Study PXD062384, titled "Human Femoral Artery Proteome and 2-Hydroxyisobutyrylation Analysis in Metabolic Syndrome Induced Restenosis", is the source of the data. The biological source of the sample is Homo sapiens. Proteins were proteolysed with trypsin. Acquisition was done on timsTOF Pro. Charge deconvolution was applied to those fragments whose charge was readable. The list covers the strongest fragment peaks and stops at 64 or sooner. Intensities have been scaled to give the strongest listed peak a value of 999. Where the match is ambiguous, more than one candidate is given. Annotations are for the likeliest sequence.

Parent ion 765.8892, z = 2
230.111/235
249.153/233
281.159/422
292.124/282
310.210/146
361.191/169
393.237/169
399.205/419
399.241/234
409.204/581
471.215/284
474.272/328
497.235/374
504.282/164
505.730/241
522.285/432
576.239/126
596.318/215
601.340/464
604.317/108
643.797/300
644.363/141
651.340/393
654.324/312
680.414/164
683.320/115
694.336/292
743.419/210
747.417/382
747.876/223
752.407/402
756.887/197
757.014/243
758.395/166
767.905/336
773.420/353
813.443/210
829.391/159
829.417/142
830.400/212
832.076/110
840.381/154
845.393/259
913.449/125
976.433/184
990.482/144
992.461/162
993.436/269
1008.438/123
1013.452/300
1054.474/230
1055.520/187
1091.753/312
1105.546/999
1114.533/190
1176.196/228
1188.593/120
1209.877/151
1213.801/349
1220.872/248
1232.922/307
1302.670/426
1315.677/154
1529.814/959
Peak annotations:
1105.546  y9
409.204  b4-NH3
522.285  b5-NH3
399.205  y3
651.340  y11²⁺
773.420  b7
230.111  b2
756.887  precursor-H2O²⁺
992.461  y8
829.391  y7
310.210  internal-PVL
Interpretation: QTPVLYAMLDHSR
ID confidence: 0.99
Mods: none
Mass error: -1.4 ppm
Matched intensity: 24%
From protein: Myelin protein P0 (MPZ, P25189)
Residues: 215-227
Observed mass: 1529.764 Da
Order not shown by the fragments: Q1-T2, P3-V4, M8-D10, H11-R13